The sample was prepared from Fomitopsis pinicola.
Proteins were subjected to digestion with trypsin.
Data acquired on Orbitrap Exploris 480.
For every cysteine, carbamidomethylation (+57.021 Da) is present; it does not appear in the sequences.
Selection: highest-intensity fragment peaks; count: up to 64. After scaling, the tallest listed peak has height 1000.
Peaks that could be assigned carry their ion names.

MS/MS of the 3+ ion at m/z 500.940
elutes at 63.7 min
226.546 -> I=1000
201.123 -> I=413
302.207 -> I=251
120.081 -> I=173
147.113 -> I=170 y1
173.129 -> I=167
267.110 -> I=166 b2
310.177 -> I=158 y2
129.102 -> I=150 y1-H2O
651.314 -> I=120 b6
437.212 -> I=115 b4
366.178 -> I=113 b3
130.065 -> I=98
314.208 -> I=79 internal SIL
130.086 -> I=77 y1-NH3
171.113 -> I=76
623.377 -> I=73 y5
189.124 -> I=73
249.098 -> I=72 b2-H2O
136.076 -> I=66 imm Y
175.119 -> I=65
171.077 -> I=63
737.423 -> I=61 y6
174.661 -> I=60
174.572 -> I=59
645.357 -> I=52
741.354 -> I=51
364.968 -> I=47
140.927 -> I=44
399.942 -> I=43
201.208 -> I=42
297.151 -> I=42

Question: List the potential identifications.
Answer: EHVAVDLNSILYK
Probability: 99%
Competing matches: none close

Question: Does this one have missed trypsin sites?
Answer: None.

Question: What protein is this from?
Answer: Trehalase (FOMPIDRAFT_121769, S8E6J1, Fomitopsis schrenkii), residues 400 to 412.